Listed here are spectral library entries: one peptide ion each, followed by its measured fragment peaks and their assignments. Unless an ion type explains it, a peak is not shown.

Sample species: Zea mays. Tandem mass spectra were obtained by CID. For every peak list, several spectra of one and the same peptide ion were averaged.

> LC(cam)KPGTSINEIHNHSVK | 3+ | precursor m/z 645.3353
274.12  19.6 "b2"
289.13  5.8 "C(cam)K internal"
554.29  17.2 "y15 3+"
584.31  11.6 "y5"
607.63  16.2 "y16 3+"
639.32  10.9 "y11 2+"
718.36  10.1 "y13 2+"
721.36  22.6 "y6"
757.88  13.0 "y14-H2O 2+"
758.37  15.2 "y14-NH3 2+"
766.88  100.0 "y14 2+"
830.93  33.8 "y15 2+"
834.45  10.5 "y7"
1077.53  11.0 "y9"
Match confidence: 0.99

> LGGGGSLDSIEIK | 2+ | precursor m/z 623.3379
260.19  10.4 "y2"
371.22  8.7 "y3-H2O"
389.23  20.8 "y3"
401.21  8.1 "a6"
411.19  11.0 "b6-H2O"
429.20  9.0 "b6"
445.19  6.6 "DSIE internal"
502.31  12.3 "y4"
524.28  6.9 "b7-H2O"
529.27  8.3 "y11-H2O 2+"
538.28  9.3 "y11 2+"
557.78  12.5 "y12-H2O 2+"
566.79  14.7 "y12 2+"
589.35  38.5 "y5"
614.32  15.6 "parent-H2O 2+"
657.31  9.0 "b8"
704.37  80.7 "y6"
726.33  12.0 "b9-H2O"
744.34  11.7 "b9"
817.45  58.8 "y7"
839.41  5.9 "b10-H2O"
904.49  40.0 "y8"
961.51  38.5 "y9"
968.46  9.1 "b11-H2O"
986.46  17.7 "b11"
1018.53  33.2 "y10"
1075.55  57.5 "y11"
1114.56  7.6 "y12-H2O"
1132.57  100.0 "y12"
Match confidence: 0.99

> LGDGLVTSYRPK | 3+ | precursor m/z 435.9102
286.13  5.9 "b3"
315.16  10.2 "a4"
343.15  8.5 "b4"
400.26  5.0 "y3"
416.73  2.7 "y7-H2O 2+"
425.74  3.3 "y7 2+"
428.24  7.7 "a5"
456.24  3.2 "b5"
508.25  3.9 "TSYR internal"
563.32  20.4 "y4"
633.32  5.2 "y5-NH3"
650.35  45.6 "y5"
733.39  6.1 "y6-H2O"
734.37  10.2 "y6-NH3"
751.40  100.0 "y6"
832.46  5.0 "y7-H2O"
833.45  4.1 "y7-H2O iso1"
850.46  53.8 "y7"
963.55  1.8 "y8"
1020.57  3.5 "y9"
Match confidence: 0.99

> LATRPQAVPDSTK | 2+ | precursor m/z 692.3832
213.08  5.5 "PD internal"
335.19  6.3 "y3"
401.16  3.8 "PDST internal"
414.28  4.2 "a4"
419.25  5.2 "b8 2+"
442.27  6.4 "b4"
547.26  100.0 "y5"
560.29  4.6 "b11-NH3 2+"
568.80  4.5 "b11 2+"
610.83  8.1 "b12-NH3 2+"
627.31  5.8 "y12-NH3 2+"
646.33  5.9 "y6"
667.38  8.1 "b6"
683.37  17.6 "parent-H2O 2+"
683.86  20.2 "parent-NH3 2+"
699.35  5.4 "y7-H2O"
710.42  4.3 "a7"
738.43  15.6 "b7"
809.48  24.6 "a8"
820.46  3.7 "b8-NH3"
837.49  86.6 "b8"
942.48  5.3 "y9"
1049.56  17.4 "b10"
1136.62  6.3 "b11"
1182.59  4.6 "y11-NH3"
1220.64  7.4 "b12-NH3"
1237.63  8.1 "b12"
Match confidence: 0.99

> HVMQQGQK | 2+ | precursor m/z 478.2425
209.13  9.3 "a2"
286.14  11.9 "y5-NH3 2+"
368.17  14.7 "b3"
469.23  10.6 "parent-H2O 2+"
469.72  20.9 "parent-NH3 2+"
496.22  28.7 "b4"
571.27  13.7 "y5-NH3"
624.28  28.2 "b5"
681.30  27.2 "b6"
719.34  100.0 "y6"
801.38  18.2 "y7-NH3"
809.36  14.3 "b7"
818.41  70.5 "y7"
Match confidence: 0.99